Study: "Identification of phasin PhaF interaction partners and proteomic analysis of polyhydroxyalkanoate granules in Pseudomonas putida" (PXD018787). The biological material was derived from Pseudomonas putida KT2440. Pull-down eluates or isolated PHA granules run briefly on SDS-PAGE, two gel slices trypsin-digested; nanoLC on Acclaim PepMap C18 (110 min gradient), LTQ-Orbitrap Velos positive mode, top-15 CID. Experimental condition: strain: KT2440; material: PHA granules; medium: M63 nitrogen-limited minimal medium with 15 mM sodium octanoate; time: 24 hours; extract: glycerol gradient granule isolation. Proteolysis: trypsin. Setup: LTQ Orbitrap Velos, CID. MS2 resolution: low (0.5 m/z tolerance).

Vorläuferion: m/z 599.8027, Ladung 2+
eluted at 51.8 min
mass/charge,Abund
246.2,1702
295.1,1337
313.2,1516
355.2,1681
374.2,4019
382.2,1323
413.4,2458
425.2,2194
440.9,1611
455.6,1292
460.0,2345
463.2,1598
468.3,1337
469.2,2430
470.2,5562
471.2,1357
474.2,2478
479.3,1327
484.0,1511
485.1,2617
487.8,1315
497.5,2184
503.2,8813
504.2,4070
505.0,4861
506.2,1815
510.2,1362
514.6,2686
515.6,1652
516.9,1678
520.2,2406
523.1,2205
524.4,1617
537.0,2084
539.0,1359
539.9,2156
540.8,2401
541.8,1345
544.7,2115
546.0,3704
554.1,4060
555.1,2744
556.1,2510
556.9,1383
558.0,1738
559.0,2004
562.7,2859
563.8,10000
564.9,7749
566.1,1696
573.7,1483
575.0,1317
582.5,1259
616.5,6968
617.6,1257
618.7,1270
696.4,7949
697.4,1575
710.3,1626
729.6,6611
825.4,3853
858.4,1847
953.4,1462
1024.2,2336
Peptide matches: {"[-17.0265]-QASAELLEQAR": "99%"}
Mods: cyclisation to pyroglutamate on the N-terminus | Elemental formula: C50H83N15O19 | Monoisotopic mass: 1197.5990 Da | Mass error: -6.8 ppm | Cleavages seen: 6 of 10 | Neutral mass: 1197.591 Da
Marked peaks:
* 246.2 = y(2)
* 313.2 = a(4)
* 374.2 = y(3)
* 470.2 = b(5)
* 471.2 = b(5) isotope
* 503.2 = y(4)
* 616.5 = y(5)
* 617.6 = y(5) isotope
* 696.4 = b(7)
* 697.4 = b(7) isotope
* 729.6 = y(6)
* 825.4 = b(8)
* 858.4 = y(7)
* 953.4 = b(9)